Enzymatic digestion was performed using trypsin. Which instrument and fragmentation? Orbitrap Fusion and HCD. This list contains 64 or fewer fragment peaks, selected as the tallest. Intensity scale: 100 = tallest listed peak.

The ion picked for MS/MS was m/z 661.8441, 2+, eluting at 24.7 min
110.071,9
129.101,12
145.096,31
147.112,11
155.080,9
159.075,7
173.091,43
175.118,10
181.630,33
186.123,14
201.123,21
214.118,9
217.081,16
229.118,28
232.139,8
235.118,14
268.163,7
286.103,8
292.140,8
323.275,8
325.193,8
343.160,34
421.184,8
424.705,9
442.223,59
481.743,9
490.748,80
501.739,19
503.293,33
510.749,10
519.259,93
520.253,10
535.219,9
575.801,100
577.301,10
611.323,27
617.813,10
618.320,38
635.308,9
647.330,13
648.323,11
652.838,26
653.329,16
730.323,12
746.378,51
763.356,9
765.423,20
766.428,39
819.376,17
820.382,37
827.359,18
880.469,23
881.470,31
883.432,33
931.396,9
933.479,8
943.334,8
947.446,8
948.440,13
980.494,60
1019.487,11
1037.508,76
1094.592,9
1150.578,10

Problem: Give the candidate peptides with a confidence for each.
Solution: TALGPHQDLQSR
Reliability: 99%
Next best: none close

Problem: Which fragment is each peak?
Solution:
110.071 → H immonium
145.096 → a2
155.080 → b2-H2O
173.091 → b2
175.118 → y1
201.123 → internal DL-CO
229.118 → internal DL
235.118 → internal PH
268.163 → b3-H2O
292.140 → internal GPH
325.193 → b4-H2O
442.223 → y7++
481.743 → y8-H2O++
490.748 → y8++
503.293 → y4
510.749 → y9-NH3++
519.259 → y9++
575.801 → y10++
577.301 → b6
611.323 → y11++
618.320 → y5
652.838 → precursor-H2O++
653.329 → precursor-NH3++
746.378 → y6
820.382 → b8
883.432 → y7
933.479 → b9
980.494 → y8
1019.487 → y9-H2O
1037.508 → y9
1150.578 → y10

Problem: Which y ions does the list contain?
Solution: y1, y4, y5, y6, y7, y8, y9, y10 and y11.

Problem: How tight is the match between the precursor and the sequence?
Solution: Error -0.2 ppm vs. calculated m/z 661.8442.